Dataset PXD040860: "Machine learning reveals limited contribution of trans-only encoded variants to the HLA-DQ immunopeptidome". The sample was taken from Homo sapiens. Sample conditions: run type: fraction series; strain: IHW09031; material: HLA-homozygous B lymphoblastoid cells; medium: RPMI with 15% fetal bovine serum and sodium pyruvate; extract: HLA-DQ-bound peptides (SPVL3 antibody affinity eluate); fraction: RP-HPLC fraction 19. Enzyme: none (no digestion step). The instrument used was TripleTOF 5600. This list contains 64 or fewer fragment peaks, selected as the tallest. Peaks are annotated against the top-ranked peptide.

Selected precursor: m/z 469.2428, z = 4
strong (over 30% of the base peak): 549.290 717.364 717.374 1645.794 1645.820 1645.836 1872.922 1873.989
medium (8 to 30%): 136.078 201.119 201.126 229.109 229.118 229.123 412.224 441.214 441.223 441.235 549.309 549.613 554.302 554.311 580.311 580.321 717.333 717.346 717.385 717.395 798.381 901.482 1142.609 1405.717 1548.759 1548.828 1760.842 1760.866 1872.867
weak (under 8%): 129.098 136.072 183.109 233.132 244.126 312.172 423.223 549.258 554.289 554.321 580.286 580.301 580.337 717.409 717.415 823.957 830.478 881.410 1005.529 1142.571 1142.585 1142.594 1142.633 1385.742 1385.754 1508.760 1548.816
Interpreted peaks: 136.08 is imm(Y), 201.13 is a2, 229.12 is b2, 312.17 is y2, 423.22 is y3-H2O, 441.22 is y3, 549.29 is y13(3+), 554.30 is y4, 717.36 is y5, 717.37 is b12(2+), 830.48 is y6, 1142.59 is y9, 1385.74 is y11, 1548.76 is y12, 1645.84 is y13, 1760.87 is y14
Best match: IDPYDKPNTIYIERH, confident
Mods: none; Theoretical neutral mass: 1872.9370 Da; Precursor mass error: +2.7 ppm; Share of listed intensity explained: 33%; Bond coverage: 10 of 14; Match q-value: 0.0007; From protein: Sortilin-related receptor (SORL1, Q92673); Order not fixed by the main ion series: D5-K6, P7-T9, R14-H15